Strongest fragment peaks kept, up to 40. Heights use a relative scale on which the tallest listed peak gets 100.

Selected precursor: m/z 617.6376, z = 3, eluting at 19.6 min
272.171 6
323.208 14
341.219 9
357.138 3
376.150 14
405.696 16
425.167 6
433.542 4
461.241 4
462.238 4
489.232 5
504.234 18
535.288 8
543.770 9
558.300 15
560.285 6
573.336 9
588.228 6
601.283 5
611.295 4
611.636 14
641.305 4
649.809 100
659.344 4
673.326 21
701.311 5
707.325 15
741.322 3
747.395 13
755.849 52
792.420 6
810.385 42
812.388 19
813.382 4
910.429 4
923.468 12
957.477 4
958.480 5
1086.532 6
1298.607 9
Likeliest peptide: QVIPDPDYIHDANTPR (confidence 0.99)
Monoisotopic mass: 1849.8959 Da | Share of listed intensity explained: 86% | Backbone bonds with an ion: 11 of 15 | Protein match: Ribosomal protein uS12 methylthiotransferase RimO (rimO, Q1DC90) | Protein positions: 126-141 | Observed mass: 1849.891 Da | Residues the ladder does not order: Q1-V2, A12-T14, P15-R16
Fragment ions:
m/z 272.171: y2
m/z 323.208: b3-H2O
m/z 341.219: b3
m/z 376.150: internal-PDY
m/z 405.696: y7 2+
m/z 425.167: internal-PDPD
m/z 462.238: y8 2+
m/z 489.232: internal-PDYI
m/z 504.234: y13 3+
m/z 535.288: b5-H2O
m/z 543.770: y9 2+
m/z 558.300: y5
m/z 588.228: internal-PDPDY
m/z 601.283: y10 2+
m/z 611.636: prec-H2O 3+
m/z 649.809: y11 2+
m/z 673.326: y6
m/z 701.311: internal-PDPDYI
m/z 707.325: y12 2+
m/z 741.322: internal-PDYIHD
m/z 755.849: y13 2+
m/z 810.385: y7
m/z 812.388: y14 2+
m/z 910.429: b8-H2O
m/z 923.468: y8
m/z 1086.532: y9
m/z 1298.607: y11

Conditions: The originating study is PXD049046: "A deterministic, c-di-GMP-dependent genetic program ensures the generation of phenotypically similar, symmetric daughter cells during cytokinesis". The sample was obtained from Myxococcus xanthus. The study asks how the diguanylate cyclase DmxA is recruited to the cell division site in Myxococcus xanthus and how its cytokinesis-timed c-di-GMP burst yields phenotypically similar daughter cells. Proximity labelling with miniTurbo-tagged baits (DmxA, FtsK) versus an sfGFP-miniTurbo control was used in cephalexin-treated cells to find divisome partners. Conditions of this sample: material: cells; treatment: biotin 100 µM and cephalexin 35 µg/ml; time: 4 h; medium: 1% CTT liquid medium; extract: streptavidin enrichment of biotinylated proteins, on-bead tryptic digest. Proteins were proteolysed with trypsin. Mass spectrometer Orbitrap Exploris 480, fragmentation HCD.